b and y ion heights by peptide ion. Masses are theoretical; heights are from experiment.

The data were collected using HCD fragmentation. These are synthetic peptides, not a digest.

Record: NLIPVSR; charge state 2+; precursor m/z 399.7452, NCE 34
175.119[21%] "y1"
228.134[25%] "b2"
229.640[9%] "y4²⁺"
262.151[6%] "y2"
341.218[12%] "b3"
361.219[5%] "y3"
458.272[100%] "y4"
571.356[27%] "y5"
684.440[1%] "y6"

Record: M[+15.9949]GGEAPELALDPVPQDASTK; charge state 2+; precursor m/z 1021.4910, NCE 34
147.113[7%] "y1"
205.064[22%] "b2"
262.086[8%] "b3"
391.128[16%] "b4"
406.230[7%] "y4"
462.165[14%] "b5"
521.257[10%] "y5"
746.368[100%] "y7"
801.345[9%] "b8"
942.489[54%] "y9"
1057.516[15%] "y10"
1170.600[8%] "y11"
1241.637[8%] "y12"
1580.817[18%] "y15"

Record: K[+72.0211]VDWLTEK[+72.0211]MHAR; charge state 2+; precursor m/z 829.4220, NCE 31
175.119[23%] "y1"
246.156[25%] "y2"
300.192[50%] "b2"
383.215[33%] "y3"
415.219[85%] "b3"
422.211[2%] "y6²⁺"
472.735[1%] "y7²⁺"
472.740[1%] "b7²⁺"
514.255[21%] "y4"
529.277[4%] "y8²⁺"
572.798[1%] "b8²⁺"
601.298[16%] "b4"
622.316[3%] "y9²⁺"
679.830[11%] "y10²⁺"
714.372[29%] "y5"
714.382[29%] "b5"
729.364[4%] "y11²⁺"
815.430[2%] "b6"
843.414[28%] "y6"
944.462[100%] "y7"
944.472[100%] "b7"
1057.546[53%] "y8"
1144.589[2%] "b8"
1243.625[29%] "y9"
1275.629[1%] "b9"
1358.652[60%] "y10"
1412.688[2%] "b10"
1457.721[8%] "y11"
1483.725[2%] "b11"

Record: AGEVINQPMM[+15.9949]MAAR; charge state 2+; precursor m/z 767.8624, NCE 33
129.066[21%] "b2"
175.119[31%] "y1"
246.156[8%] "y2"
258.108[81%] "b3"
317.193[6%] "y3"
357.177[56%] "b4"
412.185[5%] "y7²⁺"
448.234[10%] "y4"
470.261[13%] "b5"
584.304[6%] "b6"
595.269[6%] "y5"
712.362[4%] "b7"
823.362[100%] "y7"
951.421[18%] "y8"
1065.464[73%] "y9"
1178.548[24%] "y10"
1277.616[5%] "y11"

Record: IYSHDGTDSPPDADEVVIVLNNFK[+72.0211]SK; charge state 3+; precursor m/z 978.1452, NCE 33
147.113[18%] "y1"
234.145[21%] "y2"
277.155[6%] "b2"
348.190[6%] "y5²⁺"
434.261[49%] "y3"
501.246[6%] "b4"
537.230[6%] "b10²⁺"
581.329[20%] "y4"
585.757[5%] "b11²⁺"
616.273[12%] "b5"
643.270[11%] "b12²⁺"
673.294[5%] "b6"
678.789[11%] "b13²⁺"
695.372[26%] "y5"
736.302[25%] "b14²⁺"
774.342[7%] "b7"
800.824[50%] "b15²⁺"
809.415[88%] "y6"
850.358[32%] "b16²⁺"
889.369[30%] "b8"
899.892[8%] "b17²⁺"
922.499[100%] "y7"
976.401[88%] "b9"
979.017[10%] "y17²⁺"
1021.568[86%] "y8"
1073.453[13%] "b10"
1134.652[69%] "y9"
1233.720[50%] "y10"
1285.533[13%] "b12"
1332.789[8%] "y11"
1356.570[10%] "b13"
1461.831[6%] "y12"
1471.597[10%] "b14"
1600.640[24%] "b15"
1699.708[12%] "b16"
1798.777[5%] "b17"

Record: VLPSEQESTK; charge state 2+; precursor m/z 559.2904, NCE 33
147.113[6%] "y1"
213.160[13%] "b2"
248.160[2%] "y2"
335.193[5%] "y3"
453.214[100%] "y8²⁺"
464.235[4%] "y4"
509.756[2%] "y9²⁺"
592.294[6%] "y5"
721.336[16%] "y6"
808.368[40%] "y7"
905.421[68%] "y8"
1018.505[2%] "y9"